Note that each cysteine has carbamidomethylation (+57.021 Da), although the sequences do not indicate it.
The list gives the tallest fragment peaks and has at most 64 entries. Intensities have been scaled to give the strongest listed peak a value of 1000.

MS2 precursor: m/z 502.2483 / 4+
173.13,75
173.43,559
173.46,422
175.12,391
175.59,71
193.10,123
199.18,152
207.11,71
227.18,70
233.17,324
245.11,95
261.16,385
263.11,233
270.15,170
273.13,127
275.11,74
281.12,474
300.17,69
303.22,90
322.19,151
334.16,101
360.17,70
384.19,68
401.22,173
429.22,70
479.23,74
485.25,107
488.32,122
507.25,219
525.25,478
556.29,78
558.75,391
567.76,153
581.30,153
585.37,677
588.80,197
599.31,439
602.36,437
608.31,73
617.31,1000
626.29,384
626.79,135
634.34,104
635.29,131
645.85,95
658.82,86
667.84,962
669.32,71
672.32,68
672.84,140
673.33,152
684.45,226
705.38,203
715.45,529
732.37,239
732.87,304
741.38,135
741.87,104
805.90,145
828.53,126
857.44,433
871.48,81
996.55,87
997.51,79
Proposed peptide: [+42.0106]-HTPFFTGYRPQFYFR, 0.85
Elemental formula: C99H128N24O22 | Calculated mass: 2004.9635 Da | Explained intensity: 40% | Bonds covered: 9 of 14 | Source protein: Elongation factor Tu (tuf, Q8R603) | Protein positions: 320-334 | Species: Fusobacterium nucleatum
Matched peaks:
- y1, 175.12
- y2, 322.19
- y3, 485.25
- y6, 857.44
- y6 2+, 429.22
- y8 2+, 588.80
- y9 2+, 617.31
- y10 2+, 667.84
- y11 2+, 741.38
- b2, 281.12
- b4, 525.25
- b5, 672.32
- y11-H2O 2+, 732.37
- y11-NH3 2+, 732.87
- y12-H2O 2+, 805.90
- b2-H2O, 263.11
- b3-H2O, 360.17
- b4-H2O, 507.25

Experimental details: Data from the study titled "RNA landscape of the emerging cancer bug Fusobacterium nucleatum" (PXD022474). The analysed material came from Fusobacterium nucleatum subsp. nucleatum ATCC 23726. The study maps the RNA landscape of Fusobacterium nucleatum and tests the regulatory sRNA FoxI by proteomics. Total protein or outer membrane fractions were analysed from bacteria carrying an empty vector, a FoxI overexpression plasmid, or a plasmid expressing the mutant FoxI-3C, with a gel region of interest analysed. Peptides were generated by digestion with trypsin. Spectra were recorded on Orbitrap Fusion using HCD fragmentation.